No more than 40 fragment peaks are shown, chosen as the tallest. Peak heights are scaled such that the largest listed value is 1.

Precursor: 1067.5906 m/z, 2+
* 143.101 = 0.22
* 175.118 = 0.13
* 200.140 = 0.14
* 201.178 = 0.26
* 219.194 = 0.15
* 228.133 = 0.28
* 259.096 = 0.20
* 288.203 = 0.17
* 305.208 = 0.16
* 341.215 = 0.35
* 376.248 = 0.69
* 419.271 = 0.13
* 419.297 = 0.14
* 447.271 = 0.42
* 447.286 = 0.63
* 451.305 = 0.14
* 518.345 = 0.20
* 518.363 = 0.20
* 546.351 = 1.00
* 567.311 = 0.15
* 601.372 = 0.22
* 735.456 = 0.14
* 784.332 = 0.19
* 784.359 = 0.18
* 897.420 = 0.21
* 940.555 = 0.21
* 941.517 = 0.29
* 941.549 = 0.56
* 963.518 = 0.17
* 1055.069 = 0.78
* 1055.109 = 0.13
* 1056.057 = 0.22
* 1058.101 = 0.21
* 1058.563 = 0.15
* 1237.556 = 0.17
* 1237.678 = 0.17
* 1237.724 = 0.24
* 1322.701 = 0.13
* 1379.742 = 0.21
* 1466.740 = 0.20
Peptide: (itraq8)-FDGC(cam)LPYEIGNLK(itraq8)
How sure: 0.90
PTMs: an iTRAQ 8-plex tag on the N-terminus, carbamidomethylation on C4 and an iTRAQ 8-plex tag on K13 | Monoisotopic mass: 2133.1390 Da | Share of listed intensity explained: 8%
Marked peaks:
  735.456 y4
  1237.724 y8
  567.311 b2
  784.359 b4
  1058.563 precursor-18^2

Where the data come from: The sample under study is from Arachis hypogaea. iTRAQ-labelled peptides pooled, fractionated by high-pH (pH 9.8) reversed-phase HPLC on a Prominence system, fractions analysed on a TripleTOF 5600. Sample details: run type: fraction series; material: shell; extract: high-pH reversed-phase peptide fraction; itraq channels: mixed treatment conditions. Protein cleavage by trypsin. The spectra were recorded on TripleTOF 5600.